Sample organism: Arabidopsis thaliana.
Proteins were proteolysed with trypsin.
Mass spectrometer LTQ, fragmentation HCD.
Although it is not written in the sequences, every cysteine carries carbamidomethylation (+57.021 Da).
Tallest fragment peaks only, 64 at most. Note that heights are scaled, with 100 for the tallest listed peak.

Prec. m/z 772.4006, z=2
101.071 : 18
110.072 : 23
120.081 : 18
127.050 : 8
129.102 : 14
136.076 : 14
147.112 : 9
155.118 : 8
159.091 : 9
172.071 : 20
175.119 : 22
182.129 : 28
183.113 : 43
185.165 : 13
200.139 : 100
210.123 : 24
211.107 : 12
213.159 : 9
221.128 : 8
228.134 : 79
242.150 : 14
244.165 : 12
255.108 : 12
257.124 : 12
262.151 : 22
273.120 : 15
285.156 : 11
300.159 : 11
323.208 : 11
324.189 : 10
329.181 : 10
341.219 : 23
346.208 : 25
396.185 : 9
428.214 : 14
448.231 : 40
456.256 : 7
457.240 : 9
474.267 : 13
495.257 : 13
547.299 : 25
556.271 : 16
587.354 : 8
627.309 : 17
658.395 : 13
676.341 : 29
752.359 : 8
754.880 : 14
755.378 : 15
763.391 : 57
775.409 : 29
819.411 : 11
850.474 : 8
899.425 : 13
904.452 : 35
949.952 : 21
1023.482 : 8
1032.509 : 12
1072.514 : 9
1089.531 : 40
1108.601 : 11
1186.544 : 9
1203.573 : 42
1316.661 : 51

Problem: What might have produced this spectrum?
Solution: QVLNGQEVEVWSR
Posterior probability: 99%

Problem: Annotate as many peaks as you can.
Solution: a1 (101.071) | immonium W (159.091) | int. NG (172.071) | y1 (175.119) | int. VL-CO (185.165) | a2 (200.139) | b2-H2O (210.123) | b2-NH3 (211.107) | int. VL (213.159) | b2 (228.134) | y2 (262.151) | int. LNG (285.156) | b3-H2O (323.208) | b3-NH3 (324.189) | b3 (341.219) | y3 (448.231) | b5-NH3 (495.257) | y4 (547.299) | y5 (676.341) | b7-NH3 (752.359) | p-H2O 2+ (763.391) | y6 (775.409) | y7 (904.452) | y8 (1032.509) | y9-NH3 (1072.514) | y9 (1089.531) | y10-NH3 (1186.544) | y10 (1203.573) | y11 (1316.661)